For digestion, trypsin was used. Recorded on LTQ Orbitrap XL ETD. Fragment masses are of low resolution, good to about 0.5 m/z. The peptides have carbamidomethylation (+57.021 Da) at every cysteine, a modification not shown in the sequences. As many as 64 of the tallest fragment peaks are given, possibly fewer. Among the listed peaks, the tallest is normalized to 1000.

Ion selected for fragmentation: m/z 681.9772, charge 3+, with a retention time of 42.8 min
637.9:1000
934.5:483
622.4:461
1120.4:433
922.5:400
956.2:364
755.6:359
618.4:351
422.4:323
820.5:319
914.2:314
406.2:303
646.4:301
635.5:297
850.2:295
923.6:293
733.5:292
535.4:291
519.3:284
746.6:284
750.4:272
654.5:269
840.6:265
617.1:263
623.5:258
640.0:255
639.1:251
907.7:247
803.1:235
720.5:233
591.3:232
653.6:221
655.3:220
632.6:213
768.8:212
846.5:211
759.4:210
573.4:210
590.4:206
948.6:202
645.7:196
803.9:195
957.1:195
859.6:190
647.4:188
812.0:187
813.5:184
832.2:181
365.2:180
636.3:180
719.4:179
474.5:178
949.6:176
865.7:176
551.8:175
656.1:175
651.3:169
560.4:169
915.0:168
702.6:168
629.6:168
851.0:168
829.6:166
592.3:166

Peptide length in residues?
20 amino acid residues.

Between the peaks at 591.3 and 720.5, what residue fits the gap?
A residue mass of 129.0, that of glutamate (E), matches the observed gap of 129.2.

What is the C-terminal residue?
K, lysine.

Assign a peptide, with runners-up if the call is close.
1. TAVM[+15.9949]ATEGSEEGDQSLGFAK	confident

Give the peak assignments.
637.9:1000 unassigned
934.5:483 unassigned
622.4:461 y6+
1120.4:433 unassigned
922.5:400 y9+
956.2:364 unassigned
755.6:359 b15++
618.4:351 unassigned
422.4:323 y4+
820.5:319 unassigned
914.2:314 b18++
406.2:303 unassigned
646.4:301 unassigned
635.5:297 unassigned
850.2:295 unassigned
923.6:293 y9+ 13C
733.5:292 y7-NH3+
535.4:291 y5+
519.3:284 unassigned
746.6:284 unassigned
750.4:272 y7+
654.5:269 unassigned
840.6:265 b17++
617.1:263 unassigned
623.5:258 unassigned
640.0:255 unassigned
639.1:251 unassigned
907.7:247 unassigned
803.1:235 unassigned
720.5:233 b7+
591.3:232 b6+
653.6:221 unassigned
655.3:220 unassigned
632.6:213 unassigned
768.8:212 unassigned
846.5:211 unassigned
759.4:210 b8-H2O+
573.4:210 unassigned
590.4:206 b12++
948.6:202 unassigned
645.7:196 unassigned
803.9:195 unassigned
957.1:195 unassigned
859.6:190 unassigned
647.4:188 unassigned
812.0:187 b16++
813.5:184 y16++
832.2:181 unassigned
365.2:180 y3+
636.3:180 unassigned
719.4:179 unassigned
474.5:178 unassigned
949.6:176 unassigned
865.7:176 unassigned
551.8:175 unassigned
656.1:175 unassigned
651.3:169 unassigned
560.4:169 unassigned
915.0:168 unassigned
702.6:168 unassigned
629.6:168 unassigned
851.0:168 unassigned
829.6:166 unassigned
592.3:166 unassigned

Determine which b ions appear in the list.
b6, b7, b12, b15, b16, b17 and b18.

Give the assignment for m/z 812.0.
Ion: b16++. m/z: 812.0. Corresponds to the first 16 residues (TAVMATEGSEEGDQSL), charge 2+.